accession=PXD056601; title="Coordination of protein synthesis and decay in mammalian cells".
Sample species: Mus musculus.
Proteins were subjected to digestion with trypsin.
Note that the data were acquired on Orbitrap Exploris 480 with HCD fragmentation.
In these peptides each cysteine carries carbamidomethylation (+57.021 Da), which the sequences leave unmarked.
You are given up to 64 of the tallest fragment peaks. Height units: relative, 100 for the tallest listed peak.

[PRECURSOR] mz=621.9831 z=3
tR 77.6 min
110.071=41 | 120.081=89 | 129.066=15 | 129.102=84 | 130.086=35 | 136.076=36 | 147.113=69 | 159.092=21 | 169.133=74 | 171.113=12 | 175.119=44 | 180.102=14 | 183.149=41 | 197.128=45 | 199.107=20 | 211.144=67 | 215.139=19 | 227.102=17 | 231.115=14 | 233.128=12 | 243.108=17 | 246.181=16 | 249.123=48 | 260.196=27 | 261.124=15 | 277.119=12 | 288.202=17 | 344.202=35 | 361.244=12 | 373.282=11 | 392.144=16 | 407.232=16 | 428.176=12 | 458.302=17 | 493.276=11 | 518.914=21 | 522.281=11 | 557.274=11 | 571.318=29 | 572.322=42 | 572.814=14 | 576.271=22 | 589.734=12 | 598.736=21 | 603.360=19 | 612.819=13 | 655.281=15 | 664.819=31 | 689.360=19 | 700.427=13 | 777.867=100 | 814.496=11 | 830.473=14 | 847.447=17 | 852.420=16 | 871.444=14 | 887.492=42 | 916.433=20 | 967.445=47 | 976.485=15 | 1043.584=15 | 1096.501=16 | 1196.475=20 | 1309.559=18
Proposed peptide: LPVPEAGSHEEETELVK
Posterior probability: 99%
Competing matches: none
Calculated mass: 1862.9262 Da
Intensity explained: 32%
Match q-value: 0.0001
From protein: Torsin-1A-interacting protein 2 (Tor1aip2, Q8BYU6)
Protein's organism: Mus musculus
Observed mass: 1862.927 Da
Order not fixed by the main ion series: L1-P2, P4-E5, A6-S8, E11-L15
Assignments: 147.11 -> y1, 246.18 -> y2, 847.45 -> y7, 976.49 -> y8, 557.27 -> y9 2+, 664.82 -> y12 2+, 777.87 -> y14 2+, 518.91 -> y14 3+, 211.14 -> b2, 129.10 -> y1-H2O, 130.09 -> y1-NH3, 183.15 -> a2, 110.07 -> Imm-H
Probably co-isolated: FEDYLNAESR [z=2] - 175.12 -> y1, 277.12 -> b2, 392.14 -> b3, 576.27 -> y5, 689.36 -> y6, 852.42 -> y7, 967.45 -> y8